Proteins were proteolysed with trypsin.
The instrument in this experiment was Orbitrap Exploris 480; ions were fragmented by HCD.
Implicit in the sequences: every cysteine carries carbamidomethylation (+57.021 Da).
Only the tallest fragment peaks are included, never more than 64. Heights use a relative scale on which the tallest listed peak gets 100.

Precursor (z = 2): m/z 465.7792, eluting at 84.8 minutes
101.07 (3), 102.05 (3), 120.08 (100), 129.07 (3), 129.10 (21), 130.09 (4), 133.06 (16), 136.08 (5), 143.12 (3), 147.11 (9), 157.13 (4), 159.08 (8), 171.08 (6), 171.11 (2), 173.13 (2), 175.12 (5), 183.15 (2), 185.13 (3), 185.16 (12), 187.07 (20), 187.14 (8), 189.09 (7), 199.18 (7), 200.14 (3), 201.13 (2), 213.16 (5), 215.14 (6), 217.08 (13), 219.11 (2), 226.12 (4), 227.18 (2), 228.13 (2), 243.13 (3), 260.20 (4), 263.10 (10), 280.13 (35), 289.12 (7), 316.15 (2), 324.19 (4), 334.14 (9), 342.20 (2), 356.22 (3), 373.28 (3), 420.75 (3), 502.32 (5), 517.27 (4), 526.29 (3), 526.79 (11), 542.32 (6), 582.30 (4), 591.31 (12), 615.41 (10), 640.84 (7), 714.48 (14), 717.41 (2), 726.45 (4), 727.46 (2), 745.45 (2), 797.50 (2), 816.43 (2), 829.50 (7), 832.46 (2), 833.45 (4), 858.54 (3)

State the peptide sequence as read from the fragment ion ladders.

From precursor m/z 465.7792 and charge 2+, the neutral mass comes to 929.544 Da.

y series, C-terminal end first, starting from the mass of water plus a proton (19.018):
y1 147.11: +128.09 = K
y2 260.20: +113.09 = L/I
y3 373.28: +113.08 = L/I
y4 502.32: +129.04 = E
y5 615.41: +113.09 = L/I
y6 714.48: +99.07 = V
y7 829.50: +115.02 = D
The whole peptide (MH+) lies 101.05 above the last y ion, matching T

The b series is read from the N-terminus and starts from a proton (1.007):
b2 217.08: +216.07 = a gap that may be D + T, or E + S (this step gives no order)
b3 316.15: +99.07 = V

With a calculated mass of 929.543 Da, TDVLELLK is the matched peptide. The mass differences alone cannot distinguish L from I.

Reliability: near certain
Ions assigned: y_1 at 147.11; y_2 at 260.20; y_3 at 373.28; y_4 at 502.32; y_5 at 615.41; y_6 at 714.48; y_7 at 829.50; b_2 at 217.08; b_3 at 316.15; y_1-H2O at 129.10; y_1-NH3 at 130.09; a_2 at 189.09; imm E at 102.05